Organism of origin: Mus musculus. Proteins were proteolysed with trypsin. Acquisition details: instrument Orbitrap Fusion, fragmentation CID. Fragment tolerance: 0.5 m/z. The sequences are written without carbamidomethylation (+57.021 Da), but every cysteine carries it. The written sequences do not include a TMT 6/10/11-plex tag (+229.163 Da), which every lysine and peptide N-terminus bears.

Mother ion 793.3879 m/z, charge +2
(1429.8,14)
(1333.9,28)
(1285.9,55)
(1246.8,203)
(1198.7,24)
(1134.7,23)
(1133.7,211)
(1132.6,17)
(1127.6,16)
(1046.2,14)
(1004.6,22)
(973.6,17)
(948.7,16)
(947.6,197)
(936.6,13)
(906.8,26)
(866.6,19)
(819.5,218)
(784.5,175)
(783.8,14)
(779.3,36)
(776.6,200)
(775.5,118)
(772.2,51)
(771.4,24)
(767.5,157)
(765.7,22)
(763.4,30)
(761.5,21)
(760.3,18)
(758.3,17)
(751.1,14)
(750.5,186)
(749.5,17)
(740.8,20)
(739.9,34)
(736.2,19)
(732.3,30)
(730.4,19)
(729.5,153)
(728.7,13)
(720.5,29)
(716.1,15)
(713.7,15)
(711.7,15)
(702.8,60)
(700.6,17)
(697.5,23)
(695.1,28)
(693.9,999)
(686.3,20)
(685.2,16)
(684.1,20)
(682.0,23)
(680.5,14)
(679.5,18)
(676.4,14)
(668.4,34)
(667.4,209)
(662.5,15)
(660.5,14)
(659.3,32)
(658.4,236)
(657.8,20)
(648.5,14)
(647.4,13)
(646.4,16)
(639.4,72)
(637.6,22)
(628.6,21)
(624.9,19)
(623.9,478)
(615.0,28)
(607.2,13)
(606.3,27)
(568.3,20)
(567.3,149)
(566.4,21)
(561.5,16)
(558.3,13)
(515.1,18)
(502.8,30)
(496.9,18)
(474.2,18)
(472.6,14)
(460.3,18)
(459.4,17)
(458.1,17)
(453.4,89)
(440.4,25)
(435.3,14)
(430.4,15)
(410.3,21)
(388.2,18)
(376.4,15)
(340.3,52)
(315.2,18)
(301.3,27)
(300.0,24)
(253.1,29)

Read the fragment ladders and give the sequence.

The precursor ion at m/z 793.3879 carries charge 2+, so its neutral mass is 1584.761 Da.

y ions read from the C-terminal end; the starting point is water plus a proton (19.018):
y2 253.1: +234.1 = possibly A + Y, or F + S, or H + P, or M(+15.99) + S (order not shown)
y3 340.3: +87.2 = S
y4 453.4: +113.1 = L/I
y(n) 639.4: +186.0 = possibly W, or A + D, or E + G, or S + V (order not shown)
y(n) 767.5: +128.1 = Q
y(n) 1198.7: +431.2 = a stretch that the mass alone does not identify
Taking the last y ion from MH+ leaves 387.1 = possibly A + S, or G + T, after taking off the terminal +229.16 (order not shown)

b series, N-terminal residue first, counted from a proton (1.007):
b1 301.3: +300.3 = A with the terminal +229.16
b(n) 606.3: +305.0 = a stretch that the mass alone does not identify
b(n) 720.5: +114.2 = N
b(n) 819.5: +99.0 = V
b(n) 947.6: +128.1 = Q
b(n) 1004.6: +57.0 = G
b(n) 1133.7: +129.1 = E
b(n) 1246.8: +113.1 = L/I
b(n) 1333.9: +87.1 = S
How far from the last b ion to MH+ minus water? 233.9 = possibly A + Y, or F + S, or H + P, or M(+15.99) + S (order not shown)

Joining the ladders at b 301.3 and y 1198.7: 86.8 = S
Joining the ladders at b 606.3 and y 1198.7: 218.2 = possibly A + F, or A + M(+15.99), or M + S (order not shown)

Together the steps give AS<gap 218.2>NVQGELS<gap 234.1>, with each open stretch written as its mass. L = Leu or Ile.

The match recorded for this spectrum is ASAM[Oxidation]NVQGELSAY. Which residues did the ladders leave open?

Gap 218.2 -> AM[Oxidation] (218.073)
Gap 234.1 -> AY (234.100)
The peptide's calculated mass is 1584.766 Da.

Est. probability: 0.99
Annotated peaks: y2+ at 253.1 | y3+ at 340.3 | y4+ at 453.4 | y6+ at 639.4 | y7+ at 767.5 | y11+ at 1198.7 | b1+ at 301.3 | b4+ at 606.3 | b5+ at 720.5 | b6+ at 819.5 | b7+ at 947.6 | b8+ at 1004.6 | b9+ at 1133.7 | b10+ at 1246.8 | b11+ at 1333.9 | y7-NH3+ at 750.5 | precursor-H2O++ at 784.5 | b4+ M+1 at 607.2 | b7+ M+1 at 948.7 | b9+ M+1 at 1134.7